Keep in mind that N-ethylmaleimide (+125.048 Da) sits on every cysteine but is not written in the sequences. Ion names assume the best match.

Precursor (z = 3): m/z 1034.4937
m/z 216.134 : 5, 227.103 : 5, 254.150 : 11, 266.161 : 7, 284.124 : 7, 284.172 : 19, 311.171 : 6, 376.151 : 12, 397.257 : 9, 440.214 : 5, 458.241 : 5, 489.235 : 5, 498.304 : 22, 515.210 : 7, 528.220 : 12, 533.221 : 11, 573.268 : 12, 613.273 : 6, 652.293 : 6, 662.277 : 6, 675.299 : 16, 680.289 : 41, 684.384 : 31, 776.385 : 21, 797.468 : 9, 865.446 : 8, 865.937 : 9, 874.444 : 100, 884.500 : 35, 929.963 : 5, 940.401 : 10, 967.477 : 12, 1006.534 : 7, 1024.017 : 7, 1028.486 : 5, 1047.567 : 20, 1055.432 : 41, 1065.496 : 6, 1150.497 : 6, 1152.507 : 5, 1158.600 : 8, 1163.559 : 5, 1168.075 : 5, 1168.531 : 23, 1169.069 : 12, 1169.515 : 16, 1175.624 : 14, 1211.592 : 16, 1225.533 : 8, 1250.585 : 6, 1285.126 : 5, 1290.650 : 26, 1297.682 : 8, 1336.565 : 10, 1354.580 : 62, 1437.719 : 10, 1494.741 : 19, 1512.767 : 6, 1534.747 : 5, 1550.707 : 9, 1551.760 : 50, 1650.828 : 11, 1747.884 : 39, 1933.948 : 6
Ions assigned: 874.444 [y(15)(2+)], 1354.580 [b(12)], 1551.760 [y(13)], 680.289 [b(6)], 1055.432 [b(9)], 1747.884 [y(15)], 884.500 [y(7)], 684.384 [y(5)], 1290.650 [y(10)], 498.304 [y(4)], 776.385 [y(13)(2+)], 1047.567 [y(8)], 1494.741 [y(12)], 284.172 [y(2)], 675.299 [int(PYDIGE)], 1211.592 [y(21)(2+)], 1175.624 [y(9)], 967.477 [y(17)(2+)], 376.151 [int(PYD)], 528.220 [b(9)(2+)], 573.268 [int(PVGGFD)], 533.221 [b(5)], 254.150 [int(PVG)], 1650.828 [y(14)], 1336.565 [b(12)-18], 940.401 [b(8)], 1437.719 [y(11)], 397.257 [y(3)], 1550.707 [b(14)], 865.937 [y(15)-17(2+)], 797.468 [y(6)], 1225.533 [b(11)], 1158.600 [y(9)-17], 865.446 [y(15)-18(2+)], 284.124 [int(GEP)], 1024.017 [y(18)(2+)], 515.210 [b(5)-18], 266.161 [y(2)-18], 1933.948 [y(17)], 652.293 [a(6)], 613.273 [b(11)(2+)], 1150.497 [b(10)-18], 662.277 [b(6)-18], 311.171 [int(PVGG)], 216.134 [int(SK)], 929.963 [y(16)-18(2+)], 458.241 [int(PVGGF)], 1534.747 [y(13)-17], 1028.486 [parent-18(3+)], 227.103 [int(EP)], 1285.126 [y(22)(2+)], 489.235 [int(PYDI)]
Peptide candidates:
- DSSKDFPYDIGEPVGGFDQYSIWTLHK	0.99
Modifications: none | Chemical formula: C143H201N33O45 | Precursor error: +4.5 ppm | Matched intensity: 89% | Cleavages seen: 20 of 26 | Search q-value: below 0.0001 | Source protein: N-terminal kinase-like protein (yata, Q9VAH7) | Species: Drosophila melanogaster

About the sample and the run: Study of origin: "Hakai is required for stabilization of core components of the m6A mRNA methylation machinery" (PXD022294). Sample: Drosophila melanogaster. The study asks how the E3 ubiquitin ligase Hakai contributes to the m6A mRNA methyltransferase complex in Drosophila S2R+ cells. Proteome analyses compared Hakai-depleted cells with lacZ dsRNA control cells using SILAC forward and reverse label swaps, and label-free proteomes were acquired for control knockdowns. Sample conditions: strain: S2R+; material: cells; genotype: control knockdown (lacZ dsRNA). Enzyme: trypsin. Fragment spectra were generated by HCD and measured on Q Exactive Plus.